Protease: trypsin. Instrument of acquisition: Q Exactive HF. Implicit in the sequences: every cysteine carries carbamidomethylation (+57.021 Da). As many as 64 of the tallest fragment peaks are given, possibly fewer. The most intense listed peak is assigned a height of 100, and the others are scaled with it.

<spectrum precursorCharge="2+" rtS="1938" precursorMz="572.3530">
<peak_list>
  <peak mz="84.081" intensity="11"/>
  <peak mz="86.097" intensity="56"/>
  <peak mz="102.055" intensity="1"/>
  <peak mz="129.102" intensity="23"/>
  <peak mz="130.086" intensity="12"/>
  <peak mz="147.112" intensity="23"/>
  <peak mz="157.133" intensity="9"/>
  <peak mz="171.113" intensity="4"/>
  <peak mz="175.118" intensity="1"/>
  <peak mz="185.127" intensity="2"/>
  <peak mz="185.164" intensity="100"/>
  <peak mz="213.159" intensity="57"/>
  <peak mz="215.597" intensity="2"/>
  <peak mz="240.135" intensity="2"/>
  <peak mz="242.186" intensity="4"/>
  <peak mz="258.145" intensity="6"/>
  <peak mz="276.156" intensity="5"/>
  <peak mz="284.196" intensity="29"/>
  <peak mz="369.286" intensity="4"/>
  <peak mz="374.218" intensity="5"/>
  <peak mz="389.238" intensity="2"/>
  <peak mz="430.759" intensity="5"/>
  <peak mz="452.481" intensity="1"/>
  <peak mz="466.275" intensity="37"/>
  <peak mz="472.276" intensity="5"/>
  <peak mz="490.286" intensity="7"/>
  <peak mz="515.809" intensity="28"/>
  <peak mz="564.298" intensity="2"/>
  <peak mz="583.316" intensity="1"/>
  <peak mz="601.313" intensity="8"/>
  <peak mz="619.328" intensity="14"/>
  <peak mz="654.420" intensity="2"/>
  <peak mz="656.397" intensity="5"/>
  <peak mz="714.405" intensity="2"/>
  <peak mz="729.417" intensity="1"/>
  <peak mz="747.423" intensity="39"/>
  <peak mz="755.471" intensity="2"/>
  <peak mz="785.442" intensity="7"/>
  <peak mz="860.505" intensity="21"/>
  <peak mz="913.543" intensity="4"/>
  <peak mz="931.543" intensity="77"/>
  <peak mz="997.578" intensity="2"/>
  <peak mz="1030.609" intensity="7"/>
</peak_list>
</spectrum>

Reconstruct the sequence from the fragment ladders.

Precursor neutral mass is 1142.691 Da (m/z 572.3530, charge state 2+).

The y-ion series, read from the C-terminus, with a start of 19.018 (water plus a proton):
y1 147.112: +128.094 = K
y2 276.156: +129.044 = E
y3 389.238: +113.082 = L/I
y4 490.286: +101.048 = T
y5 619.328: +129.042 = E
y6 747.423: +128.095 = K
y7 860.505: +113.082 = L/I
y8 931.543: +71.038 = A
y9 1030.609: +99.066 = V
Step from the last y ion to MH+: 113.09 = L/I

b series, read from the N-terminus, beginning at a proton (1.007):
b2 213.159: +212.152 = a gap that fits L/I + V (order open)
b3 284.196: +71.037 = A
b(n) 654.420: +370.224 = a stretch that the mass alone does not identify
b(n) 755.471: +101.051 = T
The whole peptide (MH+ - H2O) lies 370.22 above the last b ion, matching a stretch that the mass alone does not identify

Record: peptide IVAIKETLEK, matched; mass 1142.691 Da, calculated. The mass differences alone cannot distinguish L from I.

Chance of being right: 99%
Identified fragments:
185.164 → a2
931.543 → y8
213.159 → b2
86.097 → immonium L/I
747.423 → y6
466.275 → y8++
284.196 → b3
515.809 → y9++
129.102 → y1-H2O
147.112 → y1
860.505 → y7
619.328 → y5
130.086 → y1-NH3
84.081 → immonium K-NH3
157.133 → AI-CO internal
601.313 → y5-H2O
490.286 → y4
1030.609 → y9
258.145 → y2-H2O
430.759 → y7++
472.276 → y4-H2O
374.218 → y6++
276.156 → y2
242.186 → IK internal
171.113 → VA internal
185.127 → AI internal
755.471 → b7
389.238 → y3
654.420 → b6
102.055 → immonium E
729.417 → y6-H2O